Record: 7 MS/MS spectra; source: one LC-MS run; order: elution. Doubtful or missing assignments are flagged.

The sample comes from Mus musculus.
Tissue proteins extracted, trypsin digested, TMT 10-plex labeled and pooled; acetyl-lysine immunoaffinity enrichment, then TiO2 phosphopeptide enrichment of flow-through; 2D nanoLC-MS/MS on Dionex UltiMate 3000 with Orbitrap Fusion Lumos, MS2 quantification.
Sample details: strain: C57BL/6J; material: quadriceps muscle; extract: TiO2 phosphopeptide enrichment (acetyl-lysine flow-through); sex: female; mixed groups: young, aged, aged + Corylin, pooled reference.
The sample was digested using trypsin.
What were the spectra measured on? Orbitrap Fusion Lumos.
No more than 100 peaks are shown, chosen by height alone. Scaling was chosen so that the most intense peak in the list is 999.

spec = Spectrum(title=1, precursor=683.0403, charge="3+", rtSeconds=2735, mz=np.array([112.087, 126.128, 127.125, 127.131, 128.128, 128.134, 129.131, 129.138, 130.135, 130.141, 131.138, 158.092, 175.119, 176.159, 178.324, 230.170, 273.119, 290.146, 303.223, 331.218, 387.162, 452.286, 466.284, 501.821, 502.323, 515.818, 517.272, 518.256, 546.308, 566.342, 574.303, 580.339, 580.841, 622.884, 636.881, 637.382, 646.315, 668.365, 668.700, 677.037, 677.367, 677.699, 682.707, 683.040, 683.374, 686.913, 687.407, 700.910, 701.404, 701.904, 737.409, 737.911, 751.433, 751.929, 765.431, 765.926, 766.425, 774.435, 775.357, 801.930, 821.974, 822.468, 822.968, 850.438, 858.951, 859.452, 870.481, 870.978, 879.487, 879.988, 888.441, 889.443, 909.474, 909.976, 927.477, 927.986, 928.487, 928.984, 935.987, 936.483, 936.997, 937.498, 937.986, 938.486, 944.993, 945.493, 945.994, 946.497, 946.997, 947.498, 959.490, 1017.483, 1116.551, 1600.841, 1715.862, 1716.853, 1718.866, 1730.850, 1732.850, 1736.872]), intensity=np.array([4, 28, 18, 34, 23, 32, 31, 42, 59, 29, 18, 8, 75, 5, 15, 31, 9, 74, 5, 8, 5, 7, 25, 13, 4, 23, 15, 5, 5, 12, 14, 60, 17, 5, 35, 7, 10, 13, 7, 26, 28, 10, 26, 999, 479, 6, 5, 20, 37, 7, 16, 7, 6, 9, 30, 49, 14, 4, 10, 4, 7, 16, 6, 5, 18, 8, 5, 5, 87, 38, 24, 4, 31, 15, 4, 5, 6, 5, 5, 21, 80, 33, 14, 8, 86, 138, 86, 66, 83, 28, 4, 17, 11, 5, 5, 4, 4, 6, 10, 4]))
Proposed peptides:
1. (tmt)-TNEK(tmt)VELQ(deam)ELNDR [strong]
2. (tmt)-TNEK(tmt)VELQELN(deam)DR [very weak]
Same sequence; the site is what is uncertain.
Backbone bonds with an ion: 12 of 12
Labelled peaks (top candidate): immonium R-17 (112.087); reporter (126.128); reporter (127.125); reporter (127.131); reporter (128.128); reporter (128.134); reporter (129.131); reporter (129.138); reporter (130.135); reporter (130.141); reporter (131.138); y1-17 (158.092); y1 (175.119); whole tag (230.170); y2-17 (273.119); y2 (290.146); a1 (303.223); b1 (331.218); y3-17 (387.162); b4(2+) (466.284); b5(2+) (515.818); y4 (517.272); a3 (546.308); b3 (574.303); b6(2+) (580.339); b6(2+) isotope (580.841); b7(2+) (636.881); b7(2+) isotope (637.382); y5 (646.315); precursor-18(3+) (677.037); precursor-18(3+) isotope (677.367); precursor-18(3+) 2nd isotope (677.699); precursor(3+) (683.040); precursor(3+) isotope (683.374); b8(2+) (701.404); b8(2+) isotope (701.904); y10(2+) (737.409); y10(2+) isotope (737.911); b9(2+) (765.926); b9(2+) isotope (766.425); y6 (775.357); y11(2+) (801.930); b10(2+) (822.468); b10(2+) isotope (822.968); y12-17(2+) (850.438); y12(2+) (858.951); y12(2+) isotope (859.452); b11-18(2+) (870.481); b11-18(2+) isotope (870.978); b11(2+) (879.487); b11(2+) isotope (879.988); y7 (888.441); y7 isotope (889.443); b12(2+) (936.997); b12(2+) isotope (937.498); y8 (1017.483); y9 (1116.551)

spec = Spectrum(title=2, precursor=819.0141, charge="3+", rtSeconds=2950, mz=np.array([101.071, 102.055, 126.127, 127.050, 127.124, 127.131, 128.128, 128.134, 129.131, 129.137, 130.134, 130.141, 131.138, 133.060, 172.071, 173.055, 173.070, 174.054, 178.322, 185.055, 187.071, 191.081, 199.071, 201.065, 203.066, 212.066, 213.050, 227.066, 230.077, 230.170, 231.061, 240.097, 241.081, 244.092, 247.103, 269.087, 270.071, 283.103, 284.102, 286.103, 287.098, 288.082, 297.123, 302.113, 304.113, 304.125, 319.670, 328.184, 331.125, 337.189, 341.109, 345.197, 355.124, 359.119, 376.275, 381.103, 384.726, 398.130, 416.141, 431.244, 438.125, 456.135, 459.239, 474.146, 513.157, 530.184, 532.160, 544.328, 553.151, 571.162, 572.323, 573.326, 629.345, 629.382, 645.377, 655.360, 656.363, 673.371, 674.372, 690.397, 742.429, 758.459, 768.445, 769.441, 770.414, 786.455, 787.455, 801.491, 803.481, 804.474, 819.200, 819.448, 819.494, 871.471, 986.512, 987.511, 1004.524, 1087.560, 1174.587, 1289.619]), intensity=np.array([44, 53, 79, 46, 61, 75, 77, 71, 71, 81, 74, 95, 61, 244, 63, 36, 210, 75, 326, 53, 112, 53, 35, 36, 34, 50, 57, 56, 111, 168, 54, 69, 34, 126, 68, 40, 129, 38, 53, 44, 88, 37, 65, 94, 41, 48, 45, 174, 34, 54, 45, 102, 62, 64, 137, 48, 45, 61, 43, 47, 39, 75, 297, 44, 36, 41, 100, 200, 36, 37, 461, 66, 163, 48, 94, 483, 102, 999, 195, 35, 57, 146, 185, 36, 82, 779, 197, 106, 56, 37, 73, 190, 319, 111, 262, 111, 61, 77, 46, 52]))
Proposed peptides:
1. (tmt)-DNLTLW(diox)TSDQQDDDGGEGNN [strong]
Backbone bonds with an ion: 9 of 19 | Source protein: 14-3-3 protein gamma (Ywhag, P61982) | Location: 228-247
Labelled peaks: immonium Q (101.071); immonium E (102.055); reporter (126.127); reporter (127.124); reporter (127.131); reporter (128.128); reporter (128.134); reporter (129.131); reporter (129.137); reporter (130.134); reporter (130.141); reporter (131.138); y1 (133.060); int GN (172.071); int DG (173.055); int SD-18 (185.055); int GE (187.071); int SD (203.066); y2-17 (230.077); whole tag (230.170); int DD (231.061); int DQ (244.092); y2 (247.103); int TSD-18 (286.103); y3-17 (287.098); int DDG (288.082); int TSD (304.113); y3 (304.125); int SDQ (331.125); b1 (345.197); int QDD (359.119); y4-17 (416.141); a2 (431.244); b2 (459.239); int QDDD (474.146); y6-17 (530.184); a3 (544.328); b3 (572.323); b3 isotope (573.326); a4 (645.377); b4-18 (655.360); b4-18 isotope (656.363); b4 (673.371); b4 isotope (674.372); a5 (758.459); b5-18 (768.445); b5-18 isotope (769.441); b5 (786.455); b5 isotope (787.455); b6-18 (986.512); b6-18 isotope (987.511); b6 (1004.524); b7-18 (1087.560); b8-18 (1174.587); b9-18 (1289.619)

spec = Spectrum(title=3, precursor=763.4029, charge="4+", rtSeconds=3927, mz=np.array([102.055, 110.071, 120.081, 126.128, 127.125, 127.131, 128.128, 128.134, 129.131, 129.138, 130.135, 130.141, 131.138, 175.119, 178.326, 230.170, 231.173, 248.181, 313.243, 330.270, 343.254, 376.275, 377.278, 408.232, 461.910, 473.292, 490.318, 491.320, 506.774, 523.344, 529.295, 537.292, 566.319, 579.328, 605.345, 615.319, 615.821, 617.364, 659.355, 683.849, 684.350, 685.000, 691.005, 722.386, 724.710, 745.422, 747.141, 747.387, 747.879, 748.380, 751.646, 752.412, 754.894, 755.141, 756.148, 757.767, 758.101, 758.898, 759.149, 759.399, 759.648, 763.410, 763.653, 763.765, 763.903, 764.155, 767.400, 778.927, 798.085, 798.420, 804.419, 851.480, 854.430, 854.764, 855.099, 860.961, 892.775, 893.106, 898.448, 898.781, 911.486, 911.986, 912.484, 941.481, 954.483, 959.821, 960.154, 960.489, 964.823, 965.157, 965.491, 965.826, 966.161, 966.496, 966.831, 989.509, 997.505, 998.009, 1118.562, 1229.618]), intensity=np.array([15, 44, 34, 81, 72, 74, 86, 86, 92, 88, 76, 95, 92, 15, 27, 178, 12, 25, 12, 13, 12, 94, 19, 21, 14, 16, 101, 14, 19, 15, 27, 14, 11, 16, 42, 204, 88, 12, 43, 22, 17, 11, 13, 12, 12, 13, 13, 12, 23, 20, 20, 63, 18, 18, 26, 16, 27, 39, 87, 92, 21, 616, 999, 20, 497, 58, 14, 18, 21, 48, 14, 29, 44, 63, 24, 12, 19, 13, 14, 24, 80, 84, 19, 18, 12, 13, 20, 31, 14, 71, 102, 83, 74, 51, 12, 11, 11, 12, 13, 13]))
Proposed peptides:
1. (tmt)-SNIDRLEGDHQLLQESLVFDNK(tmt) with a sodium ion in place of a proton (+21.982 Da); the site is not settled [strong]
Source protein: Alpha-actinin-3 (Actn3, O88990) | Location: 696-717
Labelled peaks: immonium E (102.055); immonium H (110.071); immonium F (120.081); reporter (126.128); reporter (127.125); reporter (127.131); reporter (128.128); reporter (128.134); reporter (129.131); reporter (129.138); reporter (130.135); reporter (130.141); reporter (131.138); whole tag (230.170); whole tag isotope (231.173); y1 (376.275); y1 isotope (377.278); b5(2+) (408.232); y2-17 (473.292); y2 (490.318); y2 isotope (491.320); b7(2+) (529.295); y3 (605.345); b9(2+) (615.319); b9(2+) isotope (615.821); b4 (659.355); b10(2+) (683.849); y21(4+) (684.350); y10(2+) (722.386); b11(2+) (747.879); b11(2+) isotope (748.380); y4 (752.412); precursor-18(4+) (758.898); precursor-17(4+) (759.149); precursor-17(4+) isotope (759.399); precursor-17(4+) 2nd isotope (759.648); y11(2+) (778.927); y18(3+) (798.085); y18(3+) isotope (798.420); b12(2+) (804.419); y5 (851.480); b20(3+) (854.430); b20(3+) isotope (854.764); b20(3+) 2nd isotope (855.099); b13(2+) (860.961); y13(2+) (911.486); y13(2+) isotope (911.986); y13(2+) 2nd isotope (912.484); y15(2+) (997.505); y15(2+) isotope (998.009)

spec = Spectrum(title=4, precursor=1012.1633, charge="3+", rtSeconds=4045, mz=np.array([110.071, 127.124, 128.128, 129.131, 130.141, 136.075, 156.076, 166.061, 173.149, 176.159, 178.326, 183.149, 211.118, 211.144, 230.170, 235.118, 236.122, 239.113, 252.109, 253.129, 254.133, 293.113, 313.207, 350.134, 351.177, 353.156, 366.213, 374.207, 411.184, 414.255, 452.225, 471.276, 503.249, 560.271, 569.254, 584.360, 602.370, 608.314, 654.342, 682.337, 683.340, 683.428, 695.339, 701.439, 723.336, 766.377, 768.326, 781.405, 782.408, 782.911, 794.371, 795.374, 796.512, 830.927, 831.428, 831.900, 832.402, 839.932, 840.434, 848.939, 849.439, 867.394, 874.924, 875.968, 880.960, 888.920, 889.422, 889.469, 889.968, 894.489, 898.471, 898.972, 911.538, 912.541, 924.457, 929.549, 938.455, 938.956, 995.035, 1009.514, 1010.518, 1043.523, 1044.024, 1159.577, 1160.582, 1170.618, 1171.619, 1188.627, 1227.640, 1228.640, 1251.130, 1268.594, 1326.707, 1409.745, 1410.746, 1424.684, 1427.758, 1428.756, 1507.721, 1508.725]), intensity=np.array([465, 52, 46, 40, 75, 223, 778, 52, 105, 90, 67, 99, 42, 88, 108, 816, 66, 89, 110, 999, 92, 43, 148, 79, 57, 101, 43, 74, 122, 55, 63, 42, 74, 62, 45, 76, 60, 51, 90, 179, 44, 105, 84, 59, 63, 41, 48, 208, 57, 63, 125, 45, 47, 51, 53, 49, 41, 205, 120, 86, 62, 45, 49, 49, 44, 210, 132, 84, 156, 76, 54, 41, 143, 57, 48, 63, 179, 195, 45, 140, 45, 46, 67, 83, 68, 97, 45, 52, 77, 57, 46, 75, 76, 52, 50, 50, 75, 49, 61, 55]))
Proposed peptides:
1. (tmt)-T(ph)TGIVLDSGDGVTHNVPIYEGYALPH [very strong]
Backbone bonds with an ion: 15 of 25
Labelled peaks: immonium H (110.071); reporter (127.124); reporter (128.128); reporter (129.131); reporter (130.141); immonium Y (136.075); y1 (156.076); int PI-28 (183.149); int TH-28 (211.118); int PI (211.144); whole tag (230.170); y2-18 (235.118); y2-18 isotope (236.122); int TH (239.113); int HN (252.109); y2 (253.129); y2 isotope (254.133); int YE (293.113); int YEG (350.134); int HNV (351.177); int THN (353.156); y3 (366.213); int PIY (374.207); b1 (411.184); b2-98 (414.255); int VTHN (452.225); b3-98 (471.276); int PIYE (503.249); int PIYEG (560.271); b3 (569.254); b4-98 (584.360); a4 (654.342); b4 (682.337); b4 isotope (683.340); b5-98 (683.428); int PIYEGY (723.336); b5 (781.405); b5 isotope (782.408); b14-98(2+) (782.911); b6-98 (796.512); b14(2+) (831.900); b14(2+) isotope (832.402); b15-98(2+) (839.932); b15-98(2+) isotope (840.434); b15(2+) (888.920); b15(2+) isotope (889.422); b16-98(2+) (889.469); b16-98(2+) isotope (889.968); b6 (894.489); b7-98 (911.538); b7-98 isotope (912.541); b16(2+) (938.455); b16(2+) isotope (938.956); b7 (1009.514); b7 isotope (1010.518); b18(2+) (1043.523); b18(2+) isotope (1044.024); y10 (1159.577); y10 isotope (1160.582); b10-98 (1170.618); b10-98 isotope (1171.619); b11-98 (1227.640); b11-98 isotope (1228.640); b10 (1268.594); b12-98 (1326.707); b12 (1424.684); b13-98 (1427.758); b13-98 isotope (1428.756); b13-18 (1507.721); b13-18 isotope (1508.725)

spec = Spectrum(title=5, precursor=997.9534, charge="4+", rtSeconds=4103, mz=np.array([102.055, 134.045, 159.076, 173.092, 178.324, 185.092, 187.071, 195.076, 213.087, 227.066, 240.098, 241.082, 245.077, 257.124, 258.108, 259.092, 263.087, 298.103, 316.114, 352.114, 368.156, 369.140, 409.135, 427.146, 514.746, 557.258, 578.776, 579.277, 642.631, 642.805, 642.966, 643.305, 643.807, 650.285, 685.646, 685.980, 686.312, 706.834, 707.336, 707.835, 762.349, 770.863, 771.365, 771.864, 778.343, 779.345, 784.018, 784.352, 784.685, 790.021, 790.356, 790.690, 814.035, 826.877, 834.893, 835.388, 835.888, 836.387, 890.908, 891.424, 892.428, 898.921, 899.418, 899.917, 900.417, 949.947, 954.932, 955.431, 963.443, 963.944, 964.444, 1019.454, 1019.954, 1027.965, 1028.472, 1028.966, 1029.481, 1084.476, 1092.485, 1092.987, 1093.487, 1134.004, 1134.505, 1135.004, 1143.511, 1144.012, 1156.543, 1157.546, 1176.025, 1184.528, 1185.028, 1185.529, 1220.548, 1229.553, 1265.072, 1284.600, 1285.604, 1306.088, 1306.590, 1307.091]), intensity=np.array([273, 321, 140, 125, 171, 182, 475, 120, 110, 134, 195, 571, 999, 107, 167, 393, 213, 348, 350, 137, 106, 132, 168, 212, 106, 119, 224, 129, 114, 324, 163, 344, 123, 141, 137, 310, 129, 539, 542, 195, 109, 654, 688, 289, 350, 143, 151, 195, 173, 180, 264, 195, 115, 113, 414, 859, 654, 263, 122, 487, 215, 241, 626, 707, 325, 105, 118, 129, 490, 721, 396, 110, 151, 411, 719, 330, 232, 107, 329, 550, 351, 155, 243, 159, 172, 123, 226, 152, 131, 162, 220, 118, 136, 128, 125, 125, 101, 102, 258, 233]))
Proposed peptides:
1. (tmt)-AAC(mmts)EQLHQQQQQQQ(deam)EETTAATLLLQGEEEGEED [weak]
2. (tmt)-AAC(mmts)EQLHQQQQQQ(deam)QEETTAATLLLQGEEEGEED [very weak]
3. (tmt)-AAC(mmts)EQLHQQQQQ(deam)QQEETTAATLLLQGEEEGEED [very weak]
Same sequence; the site is what is uncertain.
Source protein: Transcriptional activator protein Pur-alpha (Pura, P42669) | Location: 289-321
Labelled peaks (top candidate): immonium E (102.055); y1 (134.045); int GE-28 (159.076); int TA (173.092); int GE (187.071); int EQ-18 (240.098); int Q(deam)E-18 (241.082); y2-18 (245.077); int QQ (257.124); int EQ (258.108); int Q(deam)E (259.092); y2 (263.087); int GEE-18 (298.103); int GEE (316.114); b7(2+) (514.746); b8(2+) (578.776); b8(2+) isotope (579.277); b9(2+) (642.805); b9(2+) isotope (643.305); b9(2+) 2nd isotope (643.807); b4 (650.285); b10(2+) (706.834); b10(2+) isotope (707.336); b10(2+) 2nd isotope (707.835); b11-17(2+) (762.349); b11(2+) (770.863); b11(2+) isotope (771.365); b11(2+) 2nd isotope (771.864); b5 (778.343); b5 isotope (779.345); b12(2+) (834.893); b6 (891.424); b6 isotope (892.428); b13(2+) (898.921); b14-17(2+) (954.932); b14-17(2+) isotope (955.431); b14(2+) (963.443); b14(2+) isotope (963.944); b14(2+) 2nd isotope (964.444); b15-17(2+) (1019.454); b15-17(2+) isotope (1019.954); b15(2+) (1027.965); b15(2+) isotope (1028.472); b15(2+) 2nd isotope (1028.966); b16(2+) (1092.485); b16(2+) isotope (1092.987); b16(2+) 2nd isotope (1093.487); b17-18(2+) (1134.004); b17-17(2+) (1134.505); b17-17(2+) isotope (1135.004); b8 (1156.543); b8 isotope (1157.546); b18-18(2+) (1184.528); b18-18(2+) isotope (1185.028); b18-18(2+) 2nd isotope (1185.529); b19-17(2+) (1220.548); b9 (1284.600); b9 isotope (1285.604); b21-18(2+) (1306.088); b21-17(2+) (1306.590); b21-17(2+) isotope (1307.091)

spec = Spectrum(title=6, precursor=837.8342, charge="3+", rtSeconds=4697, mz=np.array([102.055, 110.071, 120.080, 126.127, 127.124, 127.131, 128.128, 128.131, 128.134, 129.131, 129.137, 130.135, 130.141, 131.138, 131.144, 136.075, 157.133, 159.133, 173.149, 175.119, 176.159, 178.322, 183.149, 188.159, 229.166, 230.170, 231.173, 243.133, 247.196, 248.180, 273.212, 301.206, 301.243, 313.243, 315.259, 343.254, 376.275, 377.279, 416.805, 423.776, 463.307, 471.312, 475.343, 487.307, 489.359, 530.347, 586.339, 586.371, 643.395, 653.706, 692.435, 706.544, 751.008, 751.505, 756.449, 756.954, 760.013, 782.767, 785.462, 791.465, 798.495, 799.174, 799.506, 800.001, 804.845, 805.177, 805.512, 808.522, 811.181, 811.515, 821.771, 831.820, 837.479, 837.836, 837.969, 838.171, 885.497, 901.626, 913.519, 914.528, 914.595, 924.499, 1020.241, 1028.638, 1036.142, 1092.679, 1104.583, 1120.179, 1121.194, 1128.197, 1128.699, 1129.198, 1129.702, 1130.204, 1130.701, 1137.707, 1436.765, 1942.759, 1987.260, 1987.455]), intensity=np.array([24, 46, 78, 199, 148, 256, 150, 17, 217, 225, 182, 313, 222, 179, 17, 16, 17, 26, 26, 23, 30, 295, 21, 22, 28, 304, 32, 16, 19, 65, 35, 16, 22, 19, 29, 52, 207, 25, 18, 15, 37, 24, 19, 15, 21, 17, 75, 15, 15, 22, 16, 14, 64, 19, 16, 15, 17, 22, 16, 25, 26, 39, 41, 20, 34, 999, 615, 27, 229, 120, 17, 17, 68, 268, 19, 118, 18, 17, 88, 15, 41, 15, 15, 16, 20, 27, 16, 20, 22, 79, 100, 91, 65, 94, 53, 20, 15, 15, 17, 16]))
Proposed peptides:
1. (tmt)-LQDLVDK(tmt)LQ(deam)S(ph)K(tmt)VK(tmt) [strong]
Backbone bonds with an ion: 9 of 12 | Source protein: Myosin-1 (Myh1, Q5SX40) | Location: 1871-1883
Labelled peaks: reporter (126.127); reporter (127.124); reporter (127.131); reporter (128.128); reporter (128.131); reporter (128.134); reporter (129.131); reporter (129.137); reporter (130.135); reporter (130.141); reporter (131.138); reporter (131.144); whole tag (230.170); whole tag isotope (231.173); int LQ(deam) (243.133); a1 (315.259); b1 (343.254); y1 (376.275); y1 isotope (377.279); y3(2+) (416.805); b2 (471.312); y2 (475.343); b3 (586.339); int DK(tmt)L (586.371); b8(2+) (692.435); y7-98(2+) (751.008); y7-98(2+) isotope (751.505); b10-98(2+) (791.465); b5 (798.495); precursor-98(3+) (805.177); precursor-98(3+) isotope (805.512); y8-98(2+) (808.522); precursor(3+) (837.836); precursor(3+) isotope (838.171); y4-98 (901.626); b6 (913.519); b6 isotope (914.528); y10-98(2+) (914.595); y12-98(2+) (1036.142)

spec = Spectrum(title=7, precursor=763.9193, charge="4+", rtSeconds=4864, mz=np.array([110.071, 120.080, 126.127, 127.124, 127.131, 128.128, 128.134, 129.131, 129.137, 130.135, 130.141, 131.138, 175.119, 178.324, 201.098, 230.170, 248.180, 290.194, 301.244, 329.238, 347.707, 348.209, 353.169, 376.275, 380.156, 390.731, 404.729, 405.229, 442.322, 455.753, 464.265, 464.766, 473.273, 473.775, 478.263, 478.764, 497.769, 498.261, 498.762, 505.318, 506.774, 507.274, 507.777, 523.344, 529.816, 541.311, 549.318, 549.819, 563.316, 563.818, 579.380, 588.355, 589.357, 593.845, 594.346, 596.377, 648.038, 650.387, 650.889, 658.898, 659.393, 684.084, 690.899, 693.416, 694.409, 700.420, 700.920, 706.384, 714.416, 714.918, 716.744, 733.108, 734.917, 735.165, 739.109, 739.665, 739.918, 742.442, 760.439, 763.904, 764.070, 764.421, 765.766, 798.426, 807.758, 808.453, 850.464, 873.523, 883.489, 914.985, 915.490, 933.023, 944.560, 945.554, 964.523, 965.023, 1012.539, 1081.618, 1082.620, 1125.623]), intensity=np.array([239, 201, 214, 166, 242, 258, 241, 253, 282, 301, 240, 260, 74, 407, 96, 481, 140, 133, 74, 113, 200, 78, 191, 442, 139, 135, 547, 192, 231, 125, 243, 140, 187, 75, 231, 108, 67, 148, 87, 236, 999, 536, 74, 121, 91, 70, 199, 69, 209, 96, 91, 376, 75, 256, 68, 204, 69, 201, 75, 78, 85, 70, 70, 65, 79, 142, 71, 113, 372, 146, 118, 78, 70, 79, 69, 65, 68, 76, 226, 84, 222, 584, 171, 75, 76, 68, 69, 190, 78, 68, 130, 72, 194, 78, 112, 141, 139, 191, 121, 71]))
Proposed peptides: no peptide assigned